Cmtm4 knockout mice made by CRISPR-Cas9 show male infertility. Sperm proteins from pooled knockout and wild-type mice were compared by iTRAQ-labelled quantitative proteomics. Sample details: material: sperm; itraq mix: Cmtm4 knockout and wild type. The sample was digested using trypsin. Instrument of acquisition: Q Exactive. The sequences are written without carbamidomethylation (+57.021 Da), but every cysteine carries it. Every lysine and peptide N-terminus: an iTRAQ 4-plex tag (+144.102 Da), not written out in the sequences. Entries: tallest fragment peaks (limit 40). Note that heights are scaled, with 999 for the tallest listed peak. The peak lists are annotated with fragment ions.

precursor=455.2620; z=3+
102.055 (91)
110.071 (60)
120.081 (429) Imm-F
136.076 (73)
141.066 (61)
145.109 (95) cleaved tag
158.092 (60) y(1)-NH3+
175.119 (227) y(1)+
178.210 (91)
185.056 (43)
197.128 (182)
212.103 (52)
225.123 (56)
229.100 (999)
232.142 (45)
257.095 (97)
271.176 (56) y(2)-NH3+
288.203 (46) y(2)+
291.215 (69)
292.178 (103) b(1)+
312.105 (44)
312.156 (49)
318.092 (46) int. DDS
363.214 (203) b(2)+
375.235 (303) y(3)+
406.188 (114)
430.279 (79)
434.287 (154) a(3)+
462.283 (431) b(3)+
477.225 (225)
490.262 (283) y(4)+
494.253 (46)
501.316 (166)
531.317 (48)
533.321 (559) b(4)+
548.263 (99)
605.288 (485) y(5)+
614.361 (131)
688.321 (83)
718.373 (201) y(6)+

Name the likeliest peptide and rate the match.
FAVALLDDSIR (confidence 99%)

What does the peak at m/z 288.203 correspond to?
The m/z 288.203 peak is y(2)+, meaning the last 2 residues (IR), charge 1+.